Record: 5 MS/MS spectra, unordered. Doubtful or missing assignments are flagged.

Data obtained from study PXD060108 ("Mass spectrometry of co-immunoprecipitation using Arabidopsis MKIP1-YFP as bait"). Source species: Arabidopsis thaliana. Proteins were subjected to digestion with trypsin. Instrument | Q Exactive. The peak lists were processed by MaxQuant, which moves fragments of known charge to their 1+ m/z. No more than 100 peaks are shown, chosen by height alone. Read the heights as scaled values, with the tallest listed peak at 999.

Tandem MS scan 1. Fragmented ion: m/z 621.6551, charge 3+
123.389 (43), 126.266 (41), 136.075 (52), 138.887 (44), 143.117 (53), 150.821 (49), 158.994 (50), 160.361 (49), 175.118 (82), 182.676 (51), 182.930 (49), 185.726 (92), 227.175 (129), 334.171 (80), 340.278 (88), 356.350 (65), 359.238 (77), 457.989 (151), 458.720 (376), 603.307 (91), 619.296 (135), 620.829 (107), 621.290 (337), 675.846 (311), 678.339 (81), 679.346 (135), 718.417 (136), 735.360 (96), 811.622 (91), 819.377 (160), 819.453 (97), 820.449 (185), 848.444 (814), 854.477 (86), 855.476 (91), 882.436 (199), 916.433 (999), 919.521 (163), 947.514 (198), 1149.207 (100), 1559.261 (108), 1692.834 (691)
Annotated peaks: nothing assigned
Candidates: not identified

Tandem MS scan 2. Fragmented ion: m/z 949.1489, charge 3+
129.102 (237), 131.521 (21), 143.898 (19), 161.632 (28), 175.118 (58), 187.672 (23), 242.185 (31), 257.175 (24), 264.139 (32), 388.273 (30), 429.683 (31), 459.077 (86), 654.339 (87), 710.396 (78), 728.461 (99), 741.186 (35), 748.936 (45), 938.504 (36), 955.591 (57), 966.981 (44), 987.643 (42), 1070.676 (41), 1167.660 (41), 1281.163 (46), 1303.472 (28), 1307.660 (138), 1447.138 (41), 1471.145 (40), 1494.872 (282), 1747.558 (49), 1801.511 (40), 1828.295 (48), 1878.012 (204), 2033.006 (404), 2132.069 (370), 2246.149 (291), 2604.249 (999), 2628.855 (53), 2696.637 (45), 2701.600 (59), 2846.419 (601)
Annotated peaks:
175.118  y1+
242.185  b2+
654.339  y12++
710.396  y6+
938.504  y8+
1307.660  y12+
2033.006  y18+
2132.069  y19+
2604.249  y23+
Candidates:
1) IKDEDIVTLVDQFPGQSIDFFGALR plus a sodium ion in place of a proton (+21.982 Da), site not determined 40%
2) another sequence or form 60%

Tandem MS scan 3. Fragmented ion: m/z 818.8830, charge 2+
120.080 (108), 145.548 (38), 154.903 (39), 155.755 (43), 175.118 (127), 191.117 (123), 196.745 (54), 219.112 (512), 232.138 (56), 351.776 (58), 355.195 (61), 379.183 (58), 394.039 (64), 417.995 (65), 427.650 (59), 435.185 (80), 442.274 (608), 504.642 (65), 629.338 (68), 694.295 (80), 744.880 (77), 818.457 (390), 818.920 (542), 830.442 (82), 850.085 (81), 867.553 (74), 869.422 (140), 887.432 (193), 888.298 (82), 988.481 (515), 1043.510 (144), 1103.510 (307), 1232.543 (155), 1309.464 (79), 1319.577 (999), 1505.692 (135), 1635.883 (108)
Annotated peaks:
120.080  imm F
175.118  y1+
191.117  a2+
219.112  b2+
232.138  y2+
442.274  y4+
869.422  y7-H2O+
887.432  y7+
988.481  y8+
1103.510  y9+
1232.543  y10+
1319.577  y11+
Candidates:
1) FAVSEDTW(ox)NEPLGR 70%
2) another sequence or form 30%

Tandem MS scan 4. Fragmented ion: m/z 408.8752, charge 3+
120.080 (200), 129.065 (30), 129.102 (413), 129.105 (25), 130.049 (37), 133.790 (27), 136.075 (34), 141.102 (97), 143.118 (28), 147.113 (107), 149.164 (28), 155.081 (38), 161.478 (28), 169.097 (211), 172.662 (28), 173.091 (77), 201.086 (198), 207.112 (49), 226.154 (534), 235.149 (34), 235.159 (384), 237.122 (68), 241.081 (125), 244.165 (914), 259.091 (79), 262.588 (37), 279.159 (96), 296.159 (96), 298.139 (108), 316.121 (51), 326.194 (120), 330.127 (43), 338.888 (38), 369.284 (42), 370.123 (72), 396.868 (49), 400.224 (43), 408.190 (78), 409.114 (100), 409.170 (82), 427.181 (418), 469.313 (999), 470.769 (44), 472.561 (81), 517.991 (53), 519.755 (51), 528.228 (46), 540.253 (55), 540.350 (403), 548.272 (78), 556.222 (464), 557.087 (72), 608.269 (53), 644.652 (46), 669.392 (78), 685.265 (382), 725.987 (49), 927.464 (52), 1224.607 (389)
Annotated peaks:
129.102  y1-H2O+
141.102  a2+
147.113  y1+
169.097  b2+
173.091  int AE-CO
201.086  int AE
226.154  y2-H2O+
235.159  y4++
241.081  int EE-H2O
244.165  y2+
259.091  int EE
298.139  b3+
326.194  y6-H2O++
330.127  int AEE
427.181  b4+
469.313  y4+
519.755  y9-H2O++
528.228  a5+
540.350  y5+
556.222  b5+
669.392  y6+
685.265  b6+
1224.607  precursor+
Candidates:
1) PAEEEEAPKPK 99%
PTMs: none
Calculated monoisotopic mass: 1223.6034 Da

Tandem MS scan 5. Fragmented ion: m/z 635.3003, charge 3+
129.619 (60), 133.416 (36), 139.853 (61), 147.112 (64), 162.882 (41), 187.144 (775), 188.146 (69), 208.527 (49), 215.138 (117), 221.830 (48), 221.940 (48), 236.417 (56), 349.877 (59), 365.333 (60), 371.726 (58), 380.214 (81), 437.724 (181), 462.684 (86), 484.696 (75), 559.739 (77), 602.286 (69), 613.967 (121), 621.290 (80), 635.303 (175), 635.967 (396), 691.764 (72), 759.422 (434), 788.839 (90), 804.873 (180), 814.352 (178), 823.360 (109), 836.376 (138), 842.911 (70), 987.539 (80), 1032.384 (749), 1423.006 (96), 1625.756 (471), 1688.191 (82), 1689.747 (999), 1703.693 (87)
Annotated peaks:
147.112  y1+
187.144  a2+
188.146  a2+ iso1
215.138  b2+
380.214  y7++
613.967  precursor-CH4SO+++
635.303  precursor+++
759.422  y7+
788.839  y14++
836.376  y15-H2O++
987.539  y9+
1032.384  b9+
1625.756  y15-CH4SO+
1689.747  y15+
Candidates:
1) TILSSETM(ox)DIPDSVTIK and a calcium ion in place of two protons (+37.947 Da), position not fixed by the fragments 40%
2) another sequence or form 60%